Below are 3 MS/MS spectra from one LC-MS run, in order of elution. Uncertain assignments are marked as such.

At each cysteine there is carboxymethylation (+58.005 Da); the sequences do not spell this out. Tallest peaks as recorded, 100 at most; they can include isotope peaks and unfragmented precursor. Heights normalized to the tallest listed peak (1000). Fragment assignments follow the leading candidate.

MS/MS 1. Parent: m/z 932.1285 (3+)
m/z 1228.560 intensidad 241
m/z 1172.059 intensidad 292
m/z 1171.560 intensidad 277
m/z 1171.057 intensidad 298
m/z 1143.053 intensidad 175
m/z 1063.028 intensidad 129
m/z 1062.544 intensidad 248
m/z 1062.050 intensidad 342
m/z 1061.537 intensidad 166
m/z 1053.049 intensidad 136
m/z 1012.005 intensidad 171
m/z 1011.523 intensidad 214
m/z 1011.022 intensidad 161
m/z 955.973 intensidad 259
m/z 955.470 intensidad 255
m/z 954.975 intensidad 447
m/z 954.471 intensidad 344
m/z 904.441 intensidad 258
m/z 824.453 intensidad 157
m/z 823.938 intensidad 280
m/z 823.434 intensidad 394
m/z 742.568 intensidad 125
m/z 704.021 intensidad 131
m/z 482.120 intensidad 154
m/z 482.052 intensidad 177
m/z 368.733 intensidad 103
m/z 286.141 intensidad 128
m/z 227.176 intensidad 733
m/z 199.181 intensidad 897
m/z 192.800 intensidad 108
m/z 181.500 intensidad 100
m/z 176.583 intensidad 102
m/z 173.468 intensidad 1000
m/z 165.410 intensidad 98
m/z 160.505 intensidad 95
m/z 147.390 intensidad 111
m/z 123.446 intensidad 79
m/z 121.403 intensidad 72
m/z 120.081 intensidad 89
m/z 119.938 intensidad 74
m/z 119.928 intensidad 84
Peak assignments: 199.181 is a2, 227.176 is b2, 286.141 is int. LDG, 823.434 is y13 2+, 823.938 is y13 2+ isotope, 954.471 is y15 2+, 954.975 is y15 2+ isotope, 955.470 is y15 2+ 2nd isotope, 955.973 is y15 2+ 3rd isotope, 1011.022 is y16 2+, 1011.523 is y16 2+ isotope, 1061.537 is y17 2+, 1228.560 is b11-H2O
First choice: ILLDGCTITCPCLEYENRPLLIK
Confidence in the match: uncertain
Neutral mass: 2793.364 Da

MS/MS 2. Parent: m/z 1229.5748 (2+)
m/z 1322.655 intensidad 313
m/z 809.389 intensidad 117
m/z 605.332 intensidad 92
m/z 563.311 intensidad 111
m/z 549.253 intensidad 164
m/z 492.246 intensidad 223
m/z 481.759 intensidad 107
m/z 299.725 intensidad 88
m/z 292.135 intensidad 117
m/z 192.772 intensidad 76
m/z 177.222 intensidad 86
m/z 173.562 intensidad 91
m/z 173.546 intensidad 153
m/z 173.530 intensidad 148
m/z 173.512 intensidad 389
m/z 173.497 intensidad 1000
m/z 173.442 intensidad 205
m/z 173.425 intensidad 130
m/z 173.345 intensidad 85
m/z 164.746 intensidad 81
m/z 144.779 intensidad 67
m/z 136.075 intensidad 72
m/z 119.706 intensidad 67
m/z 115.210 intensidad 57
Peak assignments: 136.075 is immonium Y, 492.246 is b5, 549.253 is y4, 605.332 is b6, 809.389 is y6, 1322.655 is y11
First choice: LSGAYLVDDSDPDTSLFINVCR
Confidence in the match: uncertain
Neutral mass: 2457.135 Da

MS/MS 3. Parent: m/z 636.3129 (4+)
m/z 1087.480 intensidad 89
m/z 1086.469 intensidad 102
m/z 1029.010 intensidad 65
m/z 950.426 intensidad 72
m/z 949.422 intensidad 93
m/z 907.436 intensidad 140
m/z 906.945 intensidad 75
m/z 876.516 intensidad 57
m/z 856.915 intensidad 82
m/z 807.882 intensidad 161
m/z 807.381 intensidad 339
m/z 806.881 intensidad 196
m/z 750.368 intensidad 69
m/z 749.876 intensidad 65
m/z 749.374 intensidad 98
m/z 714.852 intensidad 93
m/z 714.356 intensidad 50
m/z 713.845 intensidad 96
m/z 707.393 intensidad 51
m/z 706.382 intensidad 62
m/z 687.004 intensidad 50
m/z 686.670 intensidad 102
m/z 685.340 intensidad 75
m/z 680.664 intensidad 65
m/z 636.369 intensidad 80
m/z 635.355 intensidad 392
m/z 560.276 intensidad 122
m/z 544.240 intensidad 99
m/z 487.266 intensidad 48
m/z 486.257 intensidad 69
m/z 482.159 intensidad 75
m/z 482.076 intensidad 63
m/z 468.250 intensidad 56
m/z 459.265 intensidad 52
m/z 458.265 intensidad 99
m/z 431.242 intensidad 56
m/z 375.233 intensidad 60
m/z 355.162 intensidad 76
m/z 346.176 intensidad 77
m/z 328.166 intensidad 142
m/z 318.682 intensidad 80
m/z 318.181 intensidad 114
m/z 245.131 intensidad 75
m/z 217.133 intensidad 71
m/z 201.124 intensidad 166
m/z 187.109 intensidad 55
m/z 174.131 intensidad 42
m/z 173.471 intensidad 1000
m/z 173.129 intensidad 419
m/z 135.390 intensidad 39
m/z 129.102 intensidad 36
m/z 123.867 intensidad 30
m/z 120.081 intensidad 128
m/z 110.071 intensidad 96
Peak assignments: 110.071 is immonium H, 120.081 is immonium F, 129.102 is y1-H2O, 173.129 is a2, 174.131 is a2 isotope, 201.124 is b2, 328.166 is int. PFT-H2O, 346.176 is int. PFT, 355.162 is b4-H2O, 431.242 is y3, 458.265 is a5, 459.265 is int. IPFT, 468.250 is b5-H2O, 486.257 is b5, 560.276 is int. PFTVD, 685.340 is y11 2+, 713.845 is y12 2+, 749.374 is y13 2+, 749.876 is y13 2+ isotope, 806.881 is y14 2+, 807.381 is y14 2+ isotope, 807.882 is y14 2+ 2nd isotope, 906.945 is y16 2+, 949.422 is y7, 950.426 is y7 isotope, 1029.010 is y18 2+, 1086.469 is y8, 1087.480 is y8 isotope
First choice: SLDGIPFTVDAGGLIHCIEDFHK
Confidence in the match: probable
Intensity explained: 51%; Bonds covered: 10 of 22; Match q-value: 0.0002; Organism: Homo sapiens; Neutral mass: 2541.222 Da

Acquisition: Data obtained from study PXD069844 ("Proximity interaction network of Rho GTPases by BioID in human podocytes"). The sample was prepared from Homo sapiens. Doxycycline-induced BirA-Rho GTPase, 50 uM biotin 16 h, RIPA lysis, streptavidin pulldown, gel stacking band, trypsin digestion, nanoLC 3 h gradient, Orbitrap Fusion HCD, Mascot search. Conditions of this sample: material: immortalized podocytes, streptavidin pulldown; treatment: BioID bait Rac1; genotype: wild type. The proteins were cleaved with trypsin. Instrument of acquisition: Orbitrap Fusion.